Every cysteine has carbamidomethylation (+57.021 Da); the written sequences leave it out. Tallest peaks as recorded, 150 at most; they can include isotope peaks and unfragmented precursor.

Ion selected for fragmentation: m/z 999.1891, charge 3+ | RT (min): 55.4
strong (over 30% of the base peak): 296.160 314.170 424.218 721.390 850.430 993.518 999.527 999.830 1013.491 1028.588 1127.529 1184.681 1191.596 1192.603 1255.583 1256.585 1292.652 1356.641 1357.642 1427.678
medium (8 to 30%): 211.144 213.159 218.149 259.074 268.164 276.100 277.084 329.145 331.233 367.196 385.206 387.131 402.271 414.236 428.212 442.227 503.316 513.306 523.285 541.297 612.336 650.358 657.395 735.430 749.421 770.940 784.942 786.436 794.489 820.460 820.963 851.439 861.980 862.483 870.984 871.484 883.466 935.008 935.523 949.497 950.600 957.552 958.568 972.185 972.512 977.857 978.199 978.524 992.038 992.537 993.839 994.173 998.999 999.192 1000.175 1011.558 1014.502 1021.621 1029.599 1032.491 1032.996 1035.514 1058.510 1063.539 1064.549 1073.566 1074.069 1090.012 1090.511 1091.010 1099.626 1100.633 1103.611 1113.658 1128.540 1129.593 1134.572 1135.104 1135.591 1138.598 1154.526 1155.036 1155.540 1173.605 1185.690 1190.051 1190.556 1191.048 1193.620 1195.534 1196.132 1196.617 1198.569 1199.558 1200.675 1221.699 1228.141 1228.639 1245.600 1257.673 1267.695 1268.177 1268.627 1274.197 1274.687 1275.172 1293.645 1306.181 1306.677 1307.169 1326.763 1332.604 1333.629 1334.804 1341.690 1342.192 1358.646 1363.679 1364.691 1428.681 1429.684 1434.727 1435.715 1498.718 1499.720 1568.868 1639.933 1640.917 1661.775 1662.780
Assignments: int PL (211.144), y2+ (218.149), b3-H2O+ (296.160), b3+ (314.170), y3+ (331.233), b4-H2O+ (367.196), b4+ (385.206), y4+ (402.271), a5+ (414.236), b5-H2O+ (424.218), b5+ (442.227), y5+ (503.316), a6+ (513.306), b6-H2O+ (523.285), b6+ (541.297), b7+ (612.336), y6+ (650.358), y7-CH4SO+ (657.395), y7+ (721.390), b14++ (749.421), b15++ (784.942), y8-CH4SO+ (786.436), b16++ (820.460), b16++ M+1 (820.963), y8+ (850.430), y8+ M+1 (851.439), b17-H2O++ (861.980), b17-H2O++ M+1 (862.483), b17++ (870.984), b17++ M+1 (871.484), b9+ (883.466), b19++ (935.008), y9-CH4SO+ (949.497), p-CH4SO+++ (977.857), p-CH4SO+++ M+1 (978.199), p-CH4SO+++ M+2 (978.524), b20++ (992.038), b20++ M+1 (992.537), p-NH3+++ (993.518), p+++ (999.192), b10+ (1011.558), y9+ (1013.491), y9+ M+1 (1014.502), y10-CH4SO+ (1063.539), y10-CH4SO+ M+1 (1064.549), b21++ (1073.566), b21++ M+1 (1074.069), y10+ (1127.529), y10+ M+1 (1128.540), b22-NH3++ (1129.593), y11-CH4SO+ (1134.572), y21++ (1135.104), b23++ (1173.605), y12-CH4SO+ (1191.596), y12-CH4SO+ M+1 (1192.603), y23-CH4SO++ (1196.132), y11+ (1198.569), b12+ (1221.699), y23++ (1228.141), y23++ M+1 (1228.639), y12+ (1255.583), y12+ M+1 (1256.585), y13-CH4SO+ (1292.652), y13-CH4SO+ M+1 (1293.645), y25++ (1306.181), y25++ M+1 (1306.677), y25++ M+2 (1307.169), y26++ (1341.690), y26++ M+1 (1342.192), y13+ (1356.641), y13+ M+1 (1357.642), y13+ M+2 (1358.646), y14-CH4SO+ (1363.679), y14-CH4SO+ M+1 (1364.691), y14+ (1427.678), y14+ M+1 (1428.681), y14+ M+2 (1429.684), y15-CH4SO+ (1434.727), y15+ (1498.718), y15+ M+1 (1499.720), b15+ (1568.868), b16+ (1639.933), y16+ (1661.775), y16+ M+1 (1662.780)
First choice: EALAGVADRKPLLYAATGANYEAM(+15.99)TALAK
P(correct): 0.99
Precursor error: -1.0 ppm
Share of listed intensity explained: 61%
Backbone bonds with an ion: 24 of 28
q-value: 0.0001
Source protein: Corrinoid/iron-sulfur protein large subunit (acsC, Q07340)
Residues: 170-198
Measured neutral mass: 2994.545 Da
Residues the ladder does not order: E1-L3, P11-L12, A28-K29

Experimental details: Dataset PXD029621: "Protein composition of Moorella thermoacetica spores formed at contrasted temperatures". Biological source: Moorella thermoacetica ATCC 39073. Recorded for this sample: strain: ATCC 39073; material: spores; treatment: sporulation at 55 °C; medium: meat liver agar; extract: total spore protein extract. Digestion: trypsin. The instrument was Exactive Plus, and the fragmentation method was HCD.